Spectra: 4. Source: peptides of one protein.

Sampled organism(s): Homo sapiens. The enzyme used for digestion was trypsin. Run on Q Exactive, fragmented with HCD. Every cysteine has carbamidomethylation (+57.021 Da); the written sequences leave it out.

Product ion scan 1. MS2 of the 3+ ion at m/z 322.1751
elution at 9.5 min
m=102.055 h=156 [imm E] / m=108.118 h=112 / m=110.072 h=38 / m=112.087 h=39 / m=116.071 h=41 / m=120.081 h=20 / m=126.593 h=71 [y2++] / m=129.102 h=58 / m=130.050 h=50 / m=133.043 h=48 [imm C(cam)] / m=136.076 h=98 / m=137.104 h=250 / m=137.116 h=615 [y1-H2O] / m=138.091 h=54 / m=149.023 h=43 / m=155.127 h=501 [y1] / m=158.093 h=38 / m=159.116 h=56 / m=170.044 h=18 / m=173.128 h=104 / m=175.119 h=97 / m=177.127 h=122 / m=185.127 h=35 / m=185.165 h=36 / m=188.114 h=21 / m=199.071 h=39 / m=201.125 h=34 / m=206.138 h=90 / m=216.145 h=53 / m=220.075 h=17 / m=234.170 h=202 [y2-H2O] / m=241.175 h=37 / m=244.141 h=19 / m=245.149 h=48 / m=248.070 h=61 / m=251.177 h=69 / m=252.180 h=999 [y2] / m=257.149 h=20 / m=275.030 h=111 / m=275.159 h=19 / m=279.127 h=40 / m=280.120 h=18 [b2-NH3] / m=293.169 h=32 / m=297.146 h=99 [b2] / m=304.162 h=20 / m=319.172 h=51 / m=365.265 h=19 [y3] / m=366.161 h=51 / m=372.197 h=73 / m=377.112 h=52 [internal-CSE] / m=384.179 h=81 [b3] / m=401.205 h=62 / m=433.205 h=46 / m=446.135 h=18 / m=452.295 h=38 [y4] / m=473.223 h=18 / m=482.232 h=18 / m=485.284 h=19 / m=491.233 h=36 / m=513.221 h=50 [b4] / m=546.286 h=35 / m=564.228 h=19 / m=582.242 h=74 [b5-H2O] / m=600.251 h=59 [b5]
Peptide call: K(+8.01)CSESIPK(+8.01)
Est. probability: 0.99

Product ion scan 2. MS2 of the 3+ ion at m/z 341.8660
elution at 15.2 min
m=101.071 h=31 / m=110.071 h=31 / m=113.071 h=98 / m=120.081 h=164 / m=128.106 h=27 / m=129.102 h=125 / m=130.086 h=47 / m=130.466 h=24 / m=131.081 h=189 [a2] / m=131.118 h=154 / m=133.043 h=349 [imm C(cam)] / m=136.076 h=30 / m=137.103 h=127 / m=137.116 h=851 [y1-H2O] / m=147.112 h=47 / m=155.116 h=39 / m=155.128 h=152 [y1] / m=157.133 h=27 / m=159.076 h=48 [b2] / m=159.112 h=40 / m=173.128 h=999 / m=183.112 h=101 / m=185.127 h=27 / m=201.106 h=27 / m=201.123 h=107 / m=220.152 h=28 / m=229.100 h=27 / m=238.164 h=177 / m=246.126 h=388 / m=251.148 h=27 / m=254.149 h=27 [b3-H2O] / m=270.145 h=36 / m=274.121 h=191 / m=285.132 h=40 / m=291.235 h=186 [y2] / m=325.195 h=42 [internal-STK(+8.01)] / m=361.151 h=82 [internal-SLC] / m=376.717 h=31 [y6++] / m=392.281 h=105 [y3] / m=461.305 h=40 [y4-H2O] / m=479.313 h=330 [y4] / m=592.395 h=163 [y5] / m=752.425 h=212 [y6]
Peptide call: ASLCISTK(+8.01)K(+8.01)
Est. probability: 0.99

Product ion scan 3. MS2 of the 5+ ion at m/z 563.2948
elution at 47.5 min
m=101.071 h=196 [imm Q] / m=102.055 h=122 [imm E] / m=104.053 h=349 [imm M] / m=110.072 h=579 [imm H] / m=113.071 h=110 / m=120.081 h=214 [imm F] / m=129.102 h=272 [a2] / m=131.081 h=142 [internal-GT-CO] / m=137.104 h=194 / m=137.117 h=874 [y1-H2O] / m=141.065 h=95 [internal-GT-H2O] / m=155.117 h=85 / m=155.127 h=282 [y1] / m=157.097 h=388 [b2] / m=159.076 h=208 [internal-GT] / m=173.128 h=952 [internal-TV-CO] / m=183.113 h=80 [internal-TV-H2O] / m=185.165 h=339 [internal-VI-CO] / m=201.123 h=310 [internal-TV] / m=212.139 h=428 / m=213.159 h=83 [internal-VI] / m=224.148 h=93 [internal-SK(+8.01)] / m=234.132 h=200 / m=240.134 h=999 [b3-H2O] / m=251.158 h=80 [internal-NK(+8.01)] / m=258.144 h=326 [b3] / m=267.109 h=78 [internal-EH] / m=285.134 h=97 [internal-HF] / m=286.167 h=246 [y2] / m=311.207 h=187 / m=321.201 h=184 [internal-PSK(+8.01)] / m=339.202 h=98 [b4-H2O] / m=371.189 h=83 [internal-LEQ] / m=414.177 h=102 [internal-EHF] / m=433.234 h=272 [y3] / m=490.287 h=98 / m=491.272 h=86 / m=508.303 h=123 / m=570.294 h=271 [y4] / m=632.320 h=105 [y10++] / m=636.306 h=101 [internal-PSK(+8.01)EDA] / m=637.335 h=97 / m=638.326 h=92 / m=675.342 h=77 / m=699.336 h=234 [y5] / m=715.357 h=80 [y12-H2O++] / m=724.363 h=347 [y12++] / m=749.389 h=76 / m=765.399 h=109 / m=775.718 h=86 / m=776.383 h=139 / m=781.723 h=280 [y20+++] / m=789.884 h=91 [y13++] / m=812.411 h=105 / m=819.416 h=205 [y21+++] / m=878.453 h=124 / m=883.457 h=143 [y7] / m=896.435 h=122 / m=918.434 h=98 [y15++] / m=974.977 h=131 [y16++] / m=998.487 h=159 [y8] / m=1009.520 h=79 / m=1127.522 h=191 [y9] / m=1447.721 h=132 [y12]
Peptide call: VGTVIGSNK(+8.01)LEQMPSK(+8.01)EDAIEHFMK(+8.01)
Est. probability: 0.99

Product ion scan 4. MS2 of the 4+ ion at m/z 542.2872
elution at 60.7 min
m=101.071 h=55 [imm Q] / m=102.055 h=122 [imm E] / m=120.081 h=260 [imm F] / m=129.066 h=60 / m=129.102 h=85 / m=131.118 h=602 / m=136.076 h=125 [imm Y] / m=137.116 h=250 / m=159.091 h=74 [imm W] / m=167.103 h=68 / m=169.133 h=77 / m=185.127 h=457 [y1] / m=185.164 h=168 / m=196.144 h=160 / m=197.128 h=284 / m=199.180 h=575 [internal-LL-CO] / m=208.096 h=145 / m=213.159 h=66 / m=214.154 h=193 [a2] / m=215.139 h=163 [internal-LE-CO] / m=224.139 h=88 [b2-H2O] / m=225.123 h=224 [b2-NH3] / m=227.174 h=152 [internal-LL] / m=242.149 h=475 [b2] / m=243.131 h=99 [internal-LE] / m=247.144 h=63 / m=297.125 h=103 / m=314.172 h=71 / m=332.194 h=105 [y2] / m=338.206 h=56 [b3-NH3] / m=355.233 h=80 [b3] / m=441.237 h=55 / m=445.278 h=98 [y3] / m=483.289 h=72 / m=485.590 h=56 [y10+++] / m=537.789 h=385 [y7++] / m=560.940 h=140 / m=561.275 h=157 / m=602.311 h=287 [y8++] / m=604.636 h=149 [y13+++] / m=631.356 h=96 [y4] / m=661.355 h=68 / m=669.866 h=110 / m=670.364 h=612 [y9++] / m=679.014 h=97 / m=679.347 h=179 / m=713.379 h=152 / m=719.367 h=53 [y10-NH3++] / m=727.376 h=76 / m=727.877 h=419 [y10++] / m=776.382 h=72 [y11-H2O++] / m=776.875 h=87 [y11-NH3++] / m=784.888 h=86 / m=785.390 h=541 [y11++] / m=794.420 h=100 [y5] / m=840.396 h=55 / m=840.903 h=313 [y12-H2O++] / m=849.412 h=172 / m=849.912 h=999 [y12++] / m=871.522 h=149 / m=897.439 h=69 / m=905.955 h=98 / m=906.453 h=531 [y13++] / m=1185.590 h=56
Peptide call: LQLLEDDK(+8.01)ENR(+10.01)YWIFR(+10.01)
Est. probability: 0.99

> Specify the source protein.
Poly [ADP-ribose] polymerase 1 (PARP1, P09874).

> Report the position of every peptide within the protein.
KCSESIPK (23-30), ASLCISTKK (426-434), LQLLEDDKENRYWIFR (572-587), VGTVIGSNKLEQMPSKEDAIEHFMK (592-616).

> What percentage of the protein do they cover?
58 of its 1014 residues (6%).